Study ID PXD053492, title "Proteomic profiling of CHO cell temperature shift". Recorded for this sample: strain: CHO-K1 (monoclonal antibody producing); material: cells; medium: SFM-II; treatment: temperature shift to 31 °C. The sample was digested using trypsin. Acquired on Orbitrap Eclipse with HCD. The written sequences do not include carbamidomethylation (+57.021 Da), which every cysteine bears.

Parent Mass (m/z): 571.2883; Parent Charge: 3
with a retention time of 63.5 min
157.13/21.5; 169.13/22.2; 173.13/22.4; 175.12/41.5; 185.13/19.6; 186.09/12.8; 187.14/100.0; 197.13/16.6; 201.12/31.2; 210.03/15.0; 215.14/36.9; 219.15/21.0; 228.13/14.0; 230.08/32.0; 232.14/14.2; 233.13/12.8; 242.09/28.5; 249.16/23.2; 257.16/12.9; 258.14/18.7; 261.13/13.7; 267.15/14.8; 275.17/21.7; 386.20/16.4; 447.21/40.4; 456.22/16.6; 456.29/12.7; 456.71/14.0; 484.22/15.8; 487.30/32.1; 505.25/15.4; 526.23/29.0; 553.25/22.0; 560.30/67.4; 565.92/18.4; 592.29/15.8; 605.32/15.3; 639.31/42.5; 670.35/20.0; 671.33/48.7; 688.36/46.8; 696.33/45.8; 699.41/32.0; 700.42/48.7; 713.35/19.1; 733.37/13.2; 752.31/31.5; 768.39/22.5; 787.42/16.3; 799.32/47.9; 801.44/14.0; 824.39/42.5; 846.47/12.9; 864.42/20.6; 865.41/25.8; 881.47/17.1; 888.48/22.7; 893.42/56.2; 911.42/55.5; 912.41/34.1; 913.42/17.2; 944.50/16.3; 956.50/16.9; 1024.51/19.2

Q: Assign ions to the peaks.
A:
560.30,y5
893.42,b8-H2O
911.42,b8
671.33,y6-NH3
688.36,y6
696.33,b6
824.39,b7
639.31,b5
447.21,b8-H2O^2
526.23,b4
888.48,y8
275.17,y2
670.35,y6-H2O
1024.51,b9
258.14,y2-NH3
456.22,b8^2
386.20,y3-H2O
801.44,y7
257.16,y2-H2O

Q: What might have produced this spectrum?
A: [Gln->pyro-Glu]-QREELGQSLQGVEQK
Conf.: 0.99

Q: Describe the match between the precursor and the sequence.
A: -6.2 ppm, based on a calculated m/z of 571.2918.

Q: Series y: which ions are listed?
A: y2, y5, y6, y7 and y8.